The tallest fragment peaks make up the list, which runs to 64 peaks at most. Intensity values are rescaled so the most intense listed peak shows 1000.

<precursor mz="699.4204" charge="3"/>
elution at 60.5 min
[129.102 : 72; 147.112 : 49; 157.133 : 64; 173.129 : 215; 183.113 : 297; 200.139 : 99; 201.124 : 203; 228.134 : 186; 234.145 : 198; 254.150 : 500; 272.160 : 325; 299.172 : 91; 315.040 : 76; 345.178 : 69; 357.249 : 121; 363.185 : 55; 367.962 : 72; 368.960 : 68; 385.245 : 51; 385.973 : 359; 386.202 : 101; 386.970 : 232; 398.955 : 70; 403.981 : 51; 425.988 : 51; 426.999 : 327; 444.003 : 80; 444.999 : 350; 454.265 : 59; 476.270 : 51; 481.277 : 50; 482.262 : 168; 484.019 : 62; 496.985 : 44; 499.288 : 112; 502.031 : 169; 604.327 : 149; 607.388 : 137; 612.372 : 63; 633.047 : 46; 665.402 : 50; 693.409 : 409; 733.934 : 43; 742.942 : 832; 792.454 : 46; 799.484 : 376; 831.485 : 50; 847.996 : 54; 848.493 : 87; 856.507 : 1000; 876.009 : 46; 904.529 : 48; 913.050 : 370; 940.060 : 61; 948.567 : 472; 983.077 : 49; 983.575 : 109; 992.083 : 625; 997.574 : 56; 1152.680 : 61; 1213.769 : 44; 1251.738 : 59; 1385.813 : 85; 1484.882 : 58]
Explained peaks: y1 +K 147.112; y2 +S 234.145; y3 +E 363.185; y4 +L 476.270; y6 +GA 604.327; y8 +KV 831.485; y11 +LLR 1213.769; y11++ 607.388; y13 +GD 1385.813; y13++ 693.409; y14 +V 1484.882; y14++ 742.942; y15++ +I 799.484; y16++ +N 856.507; y17++ +L 913.050; y18++ +A 948.567; y19++ +S 992.083; b2 +IS 201.124; b3 +A 272.160; b4 +L 385.245; b5 +N 499.288; b6 +I 612.372; y1-H2O 129.102; y3-H2O 345.178; y14-H2O++ 733.934; y16-NH3++ 847.996; y17-NH3++ 904.529; y18-NH3++ 940.060; y19-H2O++ 983.077; y19-NH3++ 983.575; b2-H2O 183.113; b3-H2O 254.150; b5-H2O 481.277; b5-NH3 482.262; a2 173.129; a4 357.249; internal-LN-CO 200.139; internal-LN 228.134; internal-ALN 299.172; internal-SALN 386.202; y16-NH3++ isotope 848.493
Matches:
1) ISALNIVGDLLRKVGALESK (99%)
Molecular formula: C93H166N26O28; Theoretical neutral mass: 2095.2365 Da; Precursor neutral mass: 2095.239 Da; Residues the ladder does not order: G8-D9, L10-R12, K13-V14, G15-A16

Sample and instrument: Sample origin: Homo sapiens. Protein cleavage by trypsin. Fragmentation mode: HCD.